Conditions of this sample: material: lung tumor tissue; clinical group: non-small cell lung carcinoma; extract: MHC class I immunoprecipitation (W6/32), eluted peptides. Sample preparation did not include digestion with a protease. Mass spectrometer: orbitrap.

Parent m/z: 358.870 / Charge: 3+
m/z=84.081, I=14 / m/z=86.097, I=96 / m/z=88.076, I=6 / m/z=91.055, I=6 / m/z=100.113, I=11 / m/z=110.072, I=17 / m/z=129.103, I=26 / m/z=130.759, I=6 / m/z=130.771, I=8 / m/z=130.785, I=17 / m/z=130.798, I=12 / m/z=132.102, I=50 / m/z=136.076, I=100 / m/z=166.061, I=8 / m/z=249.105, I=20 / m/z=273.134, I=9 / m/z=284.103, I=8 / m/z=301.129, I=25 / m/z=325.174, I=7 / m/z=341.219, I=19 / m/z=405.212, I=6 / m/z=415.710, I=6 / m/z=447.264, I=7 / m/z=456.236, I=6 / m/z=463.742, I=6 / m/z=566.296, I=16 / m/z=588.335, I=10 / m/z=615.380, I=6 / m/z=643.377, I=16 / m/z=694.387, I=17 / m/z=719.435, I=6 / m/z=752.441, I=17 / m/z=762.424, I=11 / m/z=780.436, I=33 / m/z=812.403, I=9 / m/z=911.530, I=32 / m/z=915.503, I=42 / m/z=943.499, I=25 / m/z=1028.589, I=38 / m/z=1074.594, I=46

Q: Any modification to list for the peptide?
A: Nope.

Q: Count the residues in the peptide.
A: 9 amino acid residues.

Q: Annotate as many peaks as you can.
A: 132.102 is y1+, 911.530 is y8+, 301.129 is b2+, 415.710 is b7++, 943.499 is b8+, 447.264 is y8-H2O++, 812.403 is b7-H2O+, 463.742 is b8-NH3++, 273.134 is a2+, 915.503 is a8+, 1074.594 is parent+, 84.081 is immonium K-NH3, 86.097 is immonium L/I, 110.072 is immonium H, 136.076 is immonium Y

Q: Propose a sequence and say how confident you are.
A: YHSKGKELL - confident

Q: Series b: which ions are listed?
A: b2, b7 and b8.